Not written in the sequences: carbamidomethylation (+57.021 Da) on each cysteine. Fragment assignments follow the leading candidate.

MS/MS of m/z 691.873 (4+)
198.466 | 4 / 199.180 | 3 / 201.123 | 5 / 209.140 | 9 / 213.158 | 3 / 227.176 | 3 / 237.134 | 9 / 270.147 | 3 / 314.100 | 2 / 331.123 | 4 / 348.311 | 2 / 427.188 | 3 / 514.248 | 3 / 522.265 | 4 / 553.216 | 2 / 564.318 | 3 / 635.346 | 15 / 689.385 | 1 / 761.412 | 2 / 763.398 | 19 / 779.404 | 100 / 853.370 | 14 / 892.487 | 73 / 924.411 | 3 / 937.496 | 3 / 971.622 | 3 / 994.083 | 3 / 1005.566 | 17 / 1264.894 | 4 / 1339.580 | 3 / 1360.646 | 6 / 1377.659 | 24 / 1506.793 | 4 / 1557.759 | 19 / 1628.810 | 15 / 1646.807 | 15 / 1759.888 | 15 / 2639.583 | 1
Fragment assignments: [(199.18, "int LL-CO"), (201.12, "int LS"), (209.14, "a2"), (227.18, "int LL"), (237.13, "b2"), (522.27, "b5"), (564.32, "y4"), (635.35, "b6"), (763.40, "b7"), (779.40, "y7"), (892.49, "y8"), (1005.57, "y9"), (1360.65, "b13-NH3"), (1377.66, "b13"), (1557.76, "b15-H2O"), (1628.81, "b16-H2O"), (1646.81, "b16"), (1759.89, "b17")]
Proposed sequence: HVGLDIQGKDEANPTALLLSGAM(+31.99)LLR
Confidence: 0.35
Also possible: anything else, 0.65

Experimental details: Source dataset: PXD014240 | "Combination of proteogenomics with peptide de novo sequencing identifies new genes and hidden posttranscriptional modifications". Organism: Sordaria macrospora. Recorded for this sample: strain: R19027 (wild type); genotype: wild type; genome: PRJNA391581; material: mycelium; time: 7 days; medium: BMM liquid medium; method: trypsin digestion, pH 8. The peptides result from digestion with trypsin.